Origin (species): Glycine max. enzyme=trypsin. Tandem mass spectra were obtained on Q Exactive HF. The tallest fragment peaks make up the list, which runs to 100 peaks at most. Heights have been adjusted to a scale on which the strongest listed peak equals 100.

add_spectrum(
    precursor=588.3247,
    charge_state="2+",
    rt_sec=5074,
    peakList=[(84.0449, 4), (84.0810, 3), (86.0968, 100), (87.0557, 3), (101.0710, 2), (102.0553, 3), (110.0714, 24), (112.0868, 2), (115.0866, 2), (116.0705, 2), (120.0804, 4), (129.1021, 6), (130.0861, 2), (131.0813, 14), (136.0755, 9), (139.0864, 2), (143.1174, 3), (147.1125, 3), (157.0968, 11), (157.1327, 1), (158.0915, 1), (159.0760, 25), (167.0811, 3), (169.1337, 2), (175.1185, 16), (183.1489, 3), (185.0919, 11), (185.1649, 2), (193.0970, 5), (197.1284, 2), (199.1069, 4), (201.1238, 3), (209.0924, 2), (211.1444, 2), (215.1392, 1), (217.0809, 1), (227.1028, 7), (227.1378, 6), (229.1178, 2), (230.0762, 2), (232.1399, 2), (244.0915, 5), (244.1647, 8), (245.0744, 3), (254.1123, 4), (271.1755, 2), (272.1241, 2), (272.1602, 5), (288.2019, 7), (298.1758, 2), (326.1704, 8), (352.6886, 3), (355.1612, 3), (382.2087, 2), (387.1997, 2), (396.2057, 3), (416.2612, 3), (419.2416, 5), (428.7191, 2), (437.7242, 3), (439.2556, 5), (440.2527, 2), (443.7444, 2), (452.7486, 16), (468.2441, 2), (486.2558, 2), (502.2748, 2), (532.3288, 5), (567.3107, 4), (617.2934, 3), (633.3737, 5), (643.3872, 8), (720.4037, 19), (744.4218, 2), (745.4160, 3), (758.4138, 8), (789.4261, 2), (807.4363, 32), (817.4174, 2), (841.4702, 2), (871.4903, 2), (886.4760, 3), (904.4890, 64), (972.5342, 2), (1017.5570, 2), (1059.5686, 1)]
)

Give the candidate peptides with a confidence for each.
SALPSSTIMIR
Probability correct: 99%
Also possible: none close

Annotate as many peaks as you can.
175.12 -> y1+; 288.20 -> y2+; 419.24 -> y3+; 532.33 -> y4+; 633.37 -> y5+; 720.40 -> y6+; 807.44 -> y7+; 904.49 -> y8+; 452.75 -> y8++; 159.08 -> b2+; 272.16 -> b3+; 158.09 -> y1-NH3+; 271.18 -> y2-NH3+; 789.43 -> y7-H2O+; 886.48 -> y8-H2O+; 443.74 -> y8-H2O++; 131.08 -> a2+; 244.16 -> a3+; 157.10 -> internal PS-CO; 167.08 -> internal PS-H2O; 183.15 -> internal LP-CO; 185.09 -> internal PS; 197.13 -> internal TI-H2O; 211.14 -> internal LP; 215.14 -> internal TI; 254.11 -> internal PSS-H2O; 272.12 -> internal PSS; 298.18 -> internal LPS; 486.26 -> internal PSSTI; 617.29 -> internal PSSTIM; 86.10 -> imm. L/I; 112.09 -> imm. R-NH3

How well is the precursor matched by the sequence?
theoretical_mz=588.3263; error=-2.7 ppm.